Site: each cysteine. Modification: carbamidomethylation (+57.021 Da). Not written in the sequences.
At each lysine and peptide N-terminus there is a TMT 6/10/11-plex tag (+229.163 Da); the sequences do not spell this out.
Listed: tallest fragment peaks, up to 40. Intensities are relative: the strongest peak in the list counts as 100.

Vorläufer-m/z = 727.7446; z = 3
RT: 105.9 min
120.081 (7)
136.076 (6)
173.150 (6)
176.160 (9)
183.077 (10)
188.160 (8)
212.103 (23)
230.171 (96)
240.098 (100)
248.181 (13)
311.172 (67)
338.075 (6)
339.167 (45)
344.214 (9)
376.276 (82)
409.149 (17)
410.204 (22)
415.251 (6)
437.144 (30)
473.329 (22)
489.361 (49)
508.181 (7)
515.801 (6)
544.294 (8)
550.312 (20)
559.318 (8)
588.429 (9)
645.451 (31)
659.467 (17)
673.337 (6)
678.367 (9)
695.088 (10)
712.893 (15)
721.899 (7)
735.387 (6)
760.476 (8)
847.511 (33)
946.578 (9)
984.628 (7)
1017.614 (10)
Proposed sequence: NAEEKS[Phospho]PLDAVLK, confident, 99%
Modifications: phosphorylation on S6 | Chemical formula: C85[13C]12H165N19[15N]3O31P | Monoisotopic mass: 2180.2062 Da | Precursor error: +2.6 ppm | Matched intensity: 40% | Backbone bonds with an ion: 10 of 12 | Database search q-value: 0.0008 | Source protein: Voltage-dependent N-type calcium channel subunit alpha (Cacna1b, A2AIR7) | Organism: Mus musculus | Measured neutral mass: 2180.212 Da
Peak identities:
tag ion	230.171
b1	344.214
y1	376.276
b2	415.251
y2	489.361
b5 2+	515.801
b3	544.294
b6-H3PO4 2+	550.312
y3	588.429
y4	659.467
b4	673.337
precursor-H3PO4 3+	695.088
b9-H3PO4 2+	712.893
y7	984.628

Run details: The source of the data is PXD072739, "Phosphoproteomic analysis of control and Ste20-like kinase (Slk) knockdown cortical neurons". The biological source of the sample is Mus musculus. The study asks which phosphorylation sites in mouse cortical neurons depend on the kinase SLK. Cultured neurons were transduced with control or shRNA against Slk lentivirus (5 replicates each), TMT10plex-labelled, combined, phospho-enriched and fractionated, so each run holds all conditions mixed. Neurons lysed in SDS buffer with phosphatase inhibitors, lyophilized, trypsin digested, TMT10plex labelled, pooled, phosphopeptide enriched, fractionated by hydrophilic ion chromatography, analysed by nano LC-MS/MS on a Q Exactive. Enzyme used for proteolysis: trypsin. Acquisition: HCD on Q Exactive.